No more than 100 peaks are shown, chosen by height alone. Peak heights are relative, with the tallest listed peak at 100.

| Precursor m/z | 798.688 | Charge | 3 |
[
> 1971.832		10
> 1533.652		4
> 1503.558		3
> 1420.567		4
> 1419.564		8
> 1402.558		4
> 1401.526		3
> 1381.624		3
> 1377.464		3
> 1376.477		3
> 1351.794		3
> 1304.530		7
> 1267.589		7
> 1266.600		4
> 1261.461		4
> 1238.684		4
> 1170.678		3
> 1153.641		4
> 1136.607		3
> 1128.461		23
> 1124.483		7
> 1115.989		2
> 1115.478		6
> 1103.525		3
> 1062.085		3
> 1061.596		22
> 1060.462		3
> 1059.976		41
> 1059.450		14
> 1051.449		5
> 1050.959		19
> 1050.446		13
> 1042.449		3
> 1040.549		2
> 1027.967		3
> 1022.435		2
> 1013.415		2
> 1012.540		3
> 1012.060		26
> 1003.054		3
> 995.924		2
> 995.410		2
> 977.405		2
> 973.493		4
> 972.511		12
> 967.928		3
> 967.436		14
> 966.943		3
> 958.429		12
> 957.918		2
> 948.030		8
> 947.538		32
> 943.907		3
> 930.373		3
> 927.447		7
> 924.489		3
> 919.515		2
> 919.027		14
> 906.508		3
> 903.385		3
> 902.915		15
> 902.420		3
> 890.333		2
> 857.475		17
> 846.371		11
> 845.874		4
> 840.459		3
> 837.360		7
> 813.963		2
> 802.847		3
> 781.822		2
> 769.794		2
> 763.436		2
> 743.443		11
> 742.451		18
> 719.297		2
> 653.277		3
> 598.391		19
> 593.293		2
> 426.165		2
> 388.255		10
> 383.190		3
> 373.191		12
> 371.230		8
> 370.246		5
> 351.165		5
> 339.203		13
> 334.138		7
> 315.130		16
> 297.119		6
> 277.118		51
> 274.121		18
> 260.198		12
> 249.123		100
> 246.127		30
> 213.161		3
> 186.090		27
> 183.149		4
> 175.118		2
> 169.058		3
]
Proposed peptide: FEGQELSAIDYMDDGSPIQLK with a calcium ion in place of two protons (+37.947 Da); the site is not settled, probability 0.90
Organism: Sordaria macrospora | Neutral mass: 2393.042 Da
Matched peaks:
| m/z | ion |
|---|---|
| 249.123 | a2+ |
| 277.118 | b2+ |
| 186.090 | int. GQ |
| 1128.461 | b10+ |
| 1050.959 | y19-NH3++ |
| 598.391 | y5+ |
| 742.451 | y7+ |
| 857.475 | y8+ |
| 315.130 | int. EGQ |
| 1050.446 | y19-H2O++ |
| 339.203 | int. PIQ |
| 260.198 | y2+ |
| 958.429 | y17-NH3++ |
| 972.511 | y9+ |
| 388.255 | y3+ |
| 1419.564 | y12+ |
| 371.230 | y3-NH3+ |
| 837.360 | y15-NH3++ |
| 334.138 | b3+ |
| 1115.478 | y20-NH3++ |
| 297.119 | int. EGQ-H2O |
| 370.246 | y3-H2O+ |
| 845.874 | y15++ |
| 1420.567 | y12+ 13C |
| 1402.558 | y12-NH3+ |
| 1266.600 | y11+ |
| 966.943 | y17++ |
| 840.459 | y8-NH3+ |
| 1103.525 | y10+ |
| 902.420 | y16++ |
| 1022.435 | y18-NH3++ |
| 957.918 | y17-H2O++ |
| 1115.989 | y20-NH3++ 13C |

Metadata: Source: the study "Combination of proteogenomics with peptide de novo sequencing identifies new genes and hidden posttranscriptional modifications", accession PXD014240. Source organism: Sordaria macrospora. The sample: strain: R19027 (wild type); genotype: wild type; genome: PRJNA391581; material: mycelium; time: 7 days; medium: BMM liquid medium; method: trypsin digestion, pH 8. The digest was prepared with trypsin.